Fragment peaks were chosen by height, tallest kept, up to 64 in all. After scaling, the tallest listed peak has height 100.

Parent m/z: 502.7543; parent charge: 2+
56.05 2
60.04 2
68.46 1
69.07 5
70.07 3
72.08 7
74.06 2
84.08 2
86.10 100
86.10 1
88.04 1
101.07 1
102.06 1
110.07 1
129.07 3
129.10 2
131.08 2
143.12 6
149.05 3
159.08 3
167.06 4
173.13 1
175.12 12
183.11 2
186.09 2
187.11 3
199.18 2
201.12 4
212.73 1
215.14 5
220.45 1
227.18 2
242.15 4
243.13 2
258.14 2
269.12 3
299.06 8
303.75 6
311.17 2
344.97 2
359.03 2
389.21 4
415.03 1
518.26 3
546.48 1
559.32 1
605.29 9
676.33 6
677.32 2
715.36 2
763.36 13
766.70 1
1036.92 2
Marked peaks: [(175.12, "y1 +R"), (389.21, "y3 +VD"), (518.26, "y4 +E"), (605.29, "y5 +S"), (676.33, "y6 +A"), (763.36, "y7 +S"), (129.07, "b2 +AG"), (242.15, "b3 +I"), (715.36, "b8"), (311.17, "b4-H2O"), (101.07, "a2"), (131.08, "int. SA-CO"), (159.08, "int. SA"), (173.13, "int. IS-CO"), (183.11, "int. IS-H2O"), (201.12, "int. IS"), (258.14, "int. GIS"), (60.04, "imm(S)"), (72.08, "imm(V)"), (86.10, "imm(L/I)"), (88.04, "imm(D)"), (102.06, "imm(E)")]
Potential peptides:
1. AGISASEVDR (confident, 99%)
Chemical formula: C40H69N13O17
Mass error: +0.6 ppm
Backbone bonds with an ion: 8 of 9
Order not shown by the fragments: A1-G2

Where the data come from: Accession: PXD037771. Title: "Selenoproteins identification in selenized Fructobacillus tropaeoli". Taxon: Fructobacillus tropaeoli. Protease: trypsin. For these measurements the instrument was Q Exactive HF and fragmentation was done by HCD.